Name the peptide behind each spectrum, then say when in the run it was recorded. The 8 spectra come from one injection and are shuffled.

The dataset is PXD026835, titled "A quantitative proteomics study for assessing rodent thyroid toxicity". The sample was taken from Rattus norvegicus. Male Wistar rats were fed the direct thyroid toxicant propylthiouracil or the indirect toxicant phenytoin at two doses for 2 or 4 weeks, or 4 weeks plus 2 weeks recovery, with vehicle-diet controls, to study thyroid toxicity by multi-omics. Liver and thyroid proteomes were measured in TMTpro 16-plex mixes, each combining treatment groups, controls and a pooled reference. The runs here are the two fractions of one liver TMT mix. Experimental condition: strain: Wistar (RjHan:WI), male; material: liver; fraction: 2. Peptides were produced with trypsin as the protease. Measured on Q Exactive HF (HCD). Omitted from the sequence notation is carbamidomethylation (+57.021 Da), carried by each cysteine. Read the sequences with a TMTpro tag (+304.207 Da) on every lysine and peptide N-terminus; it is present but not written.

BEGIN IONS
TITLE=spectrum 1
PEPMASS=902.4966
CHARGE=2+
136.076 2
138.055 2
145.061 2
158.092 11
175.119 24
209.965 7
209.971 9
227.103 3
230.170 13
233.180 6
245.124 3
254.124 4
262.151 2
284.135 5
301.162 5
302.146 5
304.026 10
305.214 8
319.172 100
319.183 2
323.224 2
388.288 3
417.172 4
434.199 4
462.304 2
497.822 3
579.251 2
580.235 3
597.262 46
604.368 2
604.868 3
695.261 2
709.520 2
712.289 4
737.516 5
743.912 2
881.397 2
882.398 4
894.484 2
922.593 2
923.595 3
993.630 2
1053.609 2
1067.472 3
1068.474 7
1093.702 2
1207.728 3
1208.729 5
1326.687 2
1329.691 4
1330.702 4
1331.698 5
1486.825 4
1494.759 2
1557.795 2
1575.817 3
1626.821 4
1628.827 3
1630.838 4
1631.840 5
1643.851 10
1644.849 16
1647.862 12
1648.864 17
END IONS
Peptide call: KGQAVDYDGSR - 0.99
Matched peaks: {"immonium Y": 136.076, "int(GS)": 145.061, "y1-NH3": 158.092, "y1": 175.119, "y2-NH3": 245.124, "y2": 262.151, "y3-H2O": 301.162, "y3-NH3": 302.146, "whole tag": 305.214, "y3": 319.172, "y4-NH3": 417.172, "y4": 434.199, "y5-H2O": 579.251, "y5-NH3": 580.235, "y5": 597.262, "b6²⁺": 604.368, "b6²⁺ M+1": 604.868, "y6-NH3": 695.261, "a1": 709.520, "y6": 712.289, "b1": 737.516, "y8": 882.398, "b3": 922.593, "b4": 993.630, "y10": 1067.472, "b6": 1207.728}
Retention time: 38.1 min

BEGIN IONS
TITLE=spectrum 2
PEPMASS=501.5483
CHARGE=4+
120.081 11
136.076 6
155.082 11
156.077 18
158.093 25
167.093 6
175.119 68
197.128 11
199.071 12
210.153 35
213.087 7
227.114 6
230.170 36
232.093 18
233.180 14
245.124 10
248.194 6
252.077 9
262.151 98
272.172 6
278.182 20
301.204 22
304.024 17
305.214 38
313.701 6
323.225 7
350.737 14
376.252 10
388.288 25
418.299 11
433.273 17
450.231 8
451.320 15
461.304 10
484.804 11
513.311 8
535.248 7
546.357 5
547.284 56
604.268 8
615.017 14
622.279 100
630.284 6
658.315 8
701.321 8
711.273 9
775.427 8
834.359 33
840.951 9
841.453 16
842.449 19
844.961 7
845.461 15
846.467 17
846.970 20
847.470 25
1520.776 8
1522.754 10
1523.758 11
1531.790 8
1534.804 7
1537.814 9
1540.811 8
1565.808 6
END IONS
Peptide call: KKPDSSGESR - 0.99
Matched peaks: {"y1-NH3": 158.093, "y1": 175.119, "int(SSG)": 232.093, "y2-NH3": 245.124, "y2": 262.151, "whole tag": 305.214, "b4³⁺": 461.304, "y5": 535.248, "y6-H2O": 604.268, "y6": 622.279, "y8": 834.359}
Retention time: 29.8 min

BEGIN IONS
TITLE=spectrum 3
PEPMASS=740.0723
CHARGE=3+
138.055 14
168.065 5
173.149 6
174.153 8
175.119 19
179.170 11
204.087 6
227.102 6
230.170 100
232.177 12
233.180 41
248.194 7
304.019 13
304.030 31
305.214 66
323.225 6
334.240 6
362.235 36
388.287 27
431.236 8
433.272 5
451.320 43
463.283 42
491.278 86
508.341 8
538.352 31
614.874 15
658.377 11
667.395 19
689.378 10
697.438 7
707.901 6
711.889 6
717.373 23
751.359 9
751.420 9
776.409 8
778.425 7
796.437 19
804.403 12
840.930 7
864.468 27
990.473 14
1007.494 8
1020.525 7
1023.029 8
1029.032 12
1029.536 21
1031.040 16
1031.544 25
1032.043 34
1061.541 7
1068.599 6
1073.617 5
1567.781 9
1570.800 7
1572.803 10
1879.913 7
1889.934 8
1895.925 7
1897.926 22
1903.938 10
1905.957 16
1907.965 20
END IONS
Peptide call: GEPESGEKEESK - 0.99
Matched peaks: {"whole tag": 305.214, "a1": 334.240, "b1": 362.235, "y1": 451.320, "a2": 463.283, "b2": 491.278, "y2": 538.352, "y5²⁺": 614.874, "y3": 667.395, "a4": 689.378, "y7²⁺": 707.901, "b8²⁺": 711.889, "b4": 717.373, "y8²⁺": 751.420, "b9²⁺": 776.409, "y4-H2O": 778.425, "y4": 796.437, "b5": 804.403, "b10²⁺": 840.930, "y10²⁺": 864.468, "b7": 990.473}
Retention time: 38.0 min

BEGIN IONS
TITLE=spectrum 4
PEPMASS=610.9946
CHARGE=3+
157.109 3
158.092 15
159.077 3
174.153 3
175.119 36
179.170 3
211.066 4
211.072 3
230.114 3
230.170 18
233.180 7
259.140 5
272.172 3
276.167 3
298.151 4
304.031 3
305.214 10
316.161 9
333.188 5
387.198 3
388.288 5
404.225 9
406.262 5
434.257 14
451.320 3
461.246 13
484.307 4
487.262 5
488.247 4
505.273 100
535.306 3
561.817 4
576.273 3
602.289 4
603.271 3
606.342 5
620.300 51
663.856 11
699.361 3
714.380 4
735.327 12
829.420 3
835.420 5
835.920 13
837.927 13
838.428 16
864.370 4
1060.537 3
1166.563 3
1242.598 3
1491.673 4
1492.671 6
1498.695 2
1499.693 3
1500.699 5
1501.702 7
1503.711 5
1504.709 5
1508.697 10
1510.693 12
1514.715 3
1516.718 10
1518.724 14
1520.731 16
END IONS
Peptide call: ETKEDDTAGTR - 0.99
Matched peaks: {"y1-H2O": 157.109, "y1-NH3": 158.092, "int(GT)": 159.077, "y1": 175.119, "int(TAG)": 230.114, "y2-NH3": 259.140, "y2": 276.167, "whole tag": 305.214, "y3-NH3": 316.161, "y3": 333.188, "y4-NH3": 387.198, "y4": 404.225, "a1": 406.262, "b1": 434.257, "b3²⁺": 484.307, "y5-H2O": 487.262, "y5-NH3": 488.247, "y5": 505.273, "b2": 535.306, "y6-H2O": 602.289, "y6-NH3": 603.271, "b5²⁺": 606.342, "y6": 620.300, "b6²⁺": 663.856, "y10²⁺": 699.361, "b7²⁺": 714.380, "y7": 735.327, "y8": 864.370}
Retention time: 28.5 min

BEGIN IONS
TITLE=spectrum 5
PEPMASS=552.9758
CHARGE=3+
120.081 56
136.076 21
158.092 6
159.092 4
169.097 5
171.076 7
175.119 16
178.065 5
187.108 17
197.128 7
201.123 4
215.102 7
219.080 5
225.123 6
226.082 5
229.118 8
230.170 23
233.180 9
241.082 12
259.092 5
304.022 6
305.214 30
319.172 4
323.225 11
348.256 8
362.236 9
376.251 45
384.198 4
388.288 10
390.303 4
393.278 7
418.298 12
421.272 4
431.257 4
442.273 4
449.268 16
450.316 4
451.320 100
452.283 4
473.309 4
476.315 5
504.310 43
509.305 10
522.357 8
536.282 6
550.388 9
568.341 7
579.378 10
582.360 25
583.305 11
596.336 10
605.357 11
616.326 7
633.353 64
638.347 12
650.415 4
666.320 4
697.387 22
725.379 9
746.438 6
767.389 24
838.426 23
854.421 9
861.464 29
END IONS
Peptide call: AQELDVDMK - 0.99
Matched peaks: {"int(DV-CO)": 187.108, "int(LD-CO)": 201.123, "int(DV)": 215.102, "int(LD)": 229.118, "whole tag": 305.214, "a1": 348.256, "b1": 376.251, "y1": 451.320, "a2": 476.315, "b2": 504.310, "y2": 582.360, "a3": 605.357, "b3-NH3": 616.326, "b3": 633.353, "y3": 697.387, "b4": 746.438, "b5": 861.464}
Further peaks fit a co-eluting peptide: GFEEAVAAGAK, charge 3, m/z 553.32; its peaks: b2 509.305, y2 522.357, y3 579.378, b3 638.347, y4 650.415, b4 767.389, b5 838.426
Retention time: 67.2 min

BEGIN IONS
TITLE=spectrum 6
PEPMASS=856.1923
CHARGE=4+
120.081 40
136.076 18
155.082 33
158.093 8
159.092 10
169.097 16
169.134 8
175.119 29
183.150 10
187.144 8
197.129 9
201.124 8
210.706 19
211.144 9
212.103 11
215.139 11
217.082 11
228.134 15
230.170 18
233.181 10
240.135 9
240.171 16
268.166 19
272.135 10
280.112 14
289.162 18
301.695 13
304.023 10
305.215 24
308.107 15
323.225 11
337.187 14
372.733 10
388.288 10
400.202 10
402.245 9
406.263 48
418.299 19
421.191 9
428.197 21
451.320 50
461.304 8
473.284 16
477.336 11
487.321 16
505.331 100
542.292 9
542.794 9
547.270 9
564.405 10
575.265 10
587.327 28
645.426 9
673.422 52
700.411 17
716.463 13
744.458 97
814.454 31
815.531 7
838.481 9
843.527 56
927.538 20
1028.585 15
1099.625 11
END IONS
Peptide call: TVPAAVPGICFLSGGMSEEDATLNLNAINR - 0.99
Matched peaks: {"immonium F": 120.081, "int(PG)": 155.082, "y1-NH3": 158.093, "int(PA)": 169.097, "int(VP-CO)": 169.134, "y1": 175.119, "int(TL-CO)": 187.144, "int(VP)": 197.129, "int(LS)": 201.124, "int(TL)": 215.139, "int(SE)": 217.082, "int(LN)": 228.134, "int(PAA)": 240.135, "int(VPA)": 268.166, "y2-NH3": 272.135, "int(CF-CO)": 280.112, "y2": 289.162, "whole tag": 305.215, "int(CF)": 308.107, "y3": 402.245, "b1": 406.263, "int(ICF)": 421.191, "int(PGIC)": 428.197, "y4": 473.284, "a2": 477.336, "b2-H2O": 487.321, "b2": 505.331, "int(PGICF)": 575.265, "y5": 587.327, "a4": 645.426, "b4": 673.422, "y6": 700.411, "a5": 716.463, "b5": 744.458, "y7": 814.454, "a6": 815.531, "b6": 843.527, "y8": 927.538, "y9": 1028.585, "y10": 1099.625}
Retention time: 116.6 min

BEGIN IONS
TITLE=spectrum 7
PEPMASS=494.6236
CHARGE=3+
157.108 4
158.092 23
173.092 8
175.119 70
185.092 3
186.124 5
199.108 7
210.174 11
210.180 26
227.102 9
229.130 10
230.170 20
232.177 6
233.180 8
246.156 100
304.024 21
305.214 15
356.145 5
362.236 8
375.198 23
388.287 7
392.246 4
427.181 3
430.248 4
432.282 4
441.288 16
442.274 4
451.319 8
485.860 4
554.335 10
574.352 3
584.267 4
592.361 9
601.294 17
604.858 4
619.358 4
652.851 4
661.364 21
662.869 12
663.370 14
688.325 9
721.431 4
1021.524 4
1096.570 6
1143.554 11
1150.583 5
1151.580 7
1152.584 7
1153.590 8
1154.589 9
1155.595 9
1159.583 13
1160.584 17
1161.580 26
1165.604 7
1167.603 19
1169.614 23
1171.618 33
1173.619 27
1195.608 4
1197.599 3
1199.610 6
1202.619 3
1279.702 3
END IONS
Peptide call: GKSPEEAR - 0.99
Matched peaks: {"y1-H2O": 157.108, "y1-NH3": 158.092, "y1": 175.119, "y2-NH3": 229.130, "y2": 246.156, "whole tag": 305.214, "int(PEE)": 356.145, "b1": 362.236, "y3": 375.198, "int(PEEA)": 427.181, "b3-H2O²⁺": 432.282, "b3²⁺": 441.288, "b5²⁺": 554.335, "y5-NH3": 584.267, "y5": 601.294, "y6": 688.325}
Retention time: 25.5 min

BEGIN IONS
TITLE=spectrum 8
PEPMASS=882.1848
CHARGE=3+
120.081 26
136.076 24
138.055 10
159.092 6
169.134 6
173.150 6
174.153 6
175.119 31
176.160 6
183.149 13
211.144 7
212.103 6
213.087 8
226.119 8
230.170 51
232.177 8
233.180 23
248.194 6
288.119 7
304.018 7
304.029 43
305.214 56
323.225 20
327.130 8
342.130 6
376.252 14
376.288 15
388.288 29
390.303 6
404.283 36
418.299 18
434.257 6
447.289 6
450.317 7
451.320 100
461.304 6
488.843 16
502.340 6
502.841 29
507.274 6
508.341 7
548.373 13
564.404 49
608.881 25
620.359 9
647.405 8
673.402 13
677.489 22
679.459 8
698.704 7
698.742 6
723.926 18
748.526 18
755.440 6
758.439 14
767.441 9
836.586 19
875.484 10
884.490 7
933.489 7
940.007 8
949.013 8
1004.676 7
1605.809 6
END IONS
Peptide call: VKPAPDETSFSEALLK - 0.99
Matched peaks: {"immonium F": 120.081, "int(PD)": 213.087, "int(SEA)": 288.119, "whole tag": 305.214, "int(PDE)": 342.130, "a1": 376.288, "b1": 404.283, "y1": 451.320, "b4²⁺": 502.841, "y2": 564.404, "b6²⁺": 608.881, "b7²⁺": 673.402, "y3": 677.489, "b8²⁺": 723.926, "y4": 748.526, "b9-H2O²⁺": 758.439, "b9²⁺": 767.441, "b2": 836.586, "b11-H2O²⁺": 875.484, "b11²⁺": 884.490, "b12-H2O²⁺": 940.007, "b12²⁺": 949.013, "b4": 1004.676}
Retention time: 83.2 min